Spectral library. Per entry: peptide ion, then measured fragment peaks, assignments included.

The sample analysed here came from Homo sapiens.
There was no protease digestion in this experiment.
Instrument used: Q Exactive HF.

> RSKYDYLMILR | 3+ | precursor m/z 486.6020
peak 104.053 / 10 <M immonium>
peak 107.801 / 9
peak 110.071 / 43
peak 110.120 / 7
peak 112.087 / 9 <R-NH3 immonium>
peak 115.087 / 11
peak 120.081 / 51
peak 125.834 / 7
peak 129.102 / 74
peak 136.076 / 100 <Y immonium>
peak 143.118 / 10
peak 175.118 / 27 <y1>
peak 194.540 / 8
peak 202.105 / 13
peak 217.135 / 17 <LM-CO internal>
peak 245.130 / 14 <LM internal>
peak 249.161 / 11
peak 251.101 / 9
peak 271.176 / 12 <y2-NH3>
peak 275.047 / 18
peak 288.200 / 9 <y2>
peak 325.662 / 11 <b5++>
peak 372.233 / 12 <b3>
peak 393.198 / 17
peak 393.699 / 18
peak 401.285 / 32 <y3>
peak 449.742 / 16
peak 509.297 / 9
peak 532.327 / 62 <y4>
peak 535.296 / 14 <b4>
peak 645.410 / 32 <y5>
peak 650.322 / 28 <b5>
peak 653.837 / 10
peak 808.467 / 13 <y6>
peak 872.765 / 10
peak 923.503 / 12 <y7>
Confidence in the match: 0.99

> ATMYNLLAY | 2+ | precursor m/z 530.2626
peak 74.061 / 4 <T immonium>
peak 74.983 / 2
peak 84.081 / 3
peak 86.097 / 96 <L/I immonium>
peak 87.056 / 3 <N immonium>
peak 91.054 / 2
peak 98.253 / 2
peak 100.076 / 7
peak 104.053 / 18 <M immonium>
peak 119.049 / 5
peak 120.081 / 5
peak 123.044 / 4
peak 132.102 / 9
peak 136.076 / 79 <Y immonium>
peak 145.097 / 10 <a2>
peak 147.044 / 4
peak 155.082 / 2 <b2-H2O>
peak 157.133 / 3 <LA-CO internal>
peak 165.055 / 48
peak 173.092 / 7 <b2>
peak 182.081 / 100 <y1>
peak 183.149 / 3
peak 185.128 / 5 <LA internal>
peak 199.180 / 2 <LL-CO internal>
peak 200.140 / 4 <NL-CO internal>
peak 207.113 / 7
peak 225.087 / 2
peak 227.175 / 4 <LL internal>
peak 228.133 / 7 <NL internal>
peak 229.075 / 4
peak 231.170 / 6
peak 233.094 / 4 <TM internal>
peak 235.144 / 3
peak 241.100 / 2
peak 253.118 / 22 <y2>
peak 263.138 / 3
peak 267.116 / 5 <MY-CO internal>
peak 278.113 / 13 <YN internal>
peak 286.122 / 7 <b3-H2O>
peak 295.110 / 6 <MY internal>
peak 304.132 / 2 <b3>
peak 310.102 / 2
peak 341.218 / 5 <NLL internal>
peak 354.184 / 3
peak 357.163 / 2
peak 374.208 / 3
peak 391.198 / 6 <YNL internal>
peak 391.683 / 2
peak 409.153 / 10 <MYN internal>
peak 439.143 / 2
peak 458.190 / 4
peak 459.260 / 4
peak 513.242 / 3
peak 522.242 / 2
peak 538.209 / 3
peak 555.237 / 4
peak 564.218 / 3 <b5-NH3>
peak 581.239 / 4 <b5>
peak 623.285 / 3
peak 659.285 / 2
peak 668.328 / 2
peak 676.310 / 4 <b6-H2O>
peak 677.299 / 3 <b6-NH3>
peak 694.324 / 5 <b6>
Confidence in the match: 0.99

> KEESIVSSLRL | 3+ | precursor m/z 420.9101
peak 88.073 / 2
peak 102.055 / 2 <E immonium>
peak 102.091 / 2
peak 104.053 / 2
peak 110.071 / 3
peak 115.087 / 2
peak 118.129 / 1
peak 120.081 / 16
peak 123.116 / 7
peak 127.148 / 2
peak 129.102 / 14
peak 136.075 / 5
peak 147.075 / 2
peak 149.023 / 100
peak 167.034 / 5
peak 197.164 / 2
peak 202.107 / 7
peak 220.058 / 2
peak 233.601 / 2
peak 237.122 / 2
peak 240.134 / 3 <b2-H2O>
peak 254.909 / 2
peak 258.143 / 2 <b2>
peak 271.175 / 2 <y2-NH3>
peak 272.919 / 2
peak 273.136 / 2
peak 285.185 / 1
peak 288.201 / 3 <y2>
peak 290.212 / 2
peak 294.178 / 3
peak 375.231 / 2
peak 401.285 / 3 <y3>
peak 411.180 / 2
peak 456.211 / 2 <b4-H2O>
peak 462.267 / 5
peak 474.216 / 3 <b4>
peak 480.801 / 2
peak 485.285 / 2
peak 488.316 / 4 <y4>
peak 525.811 / 2
peak 559.306 / 4 <a5>
peak 569.289 / 3 <b5-H2O>
peak 575.350 / 16 <y5>
peak 587.301 / 5 <b5>
peak 674.419 / 3 <y6>
Confidence in the match: 0.99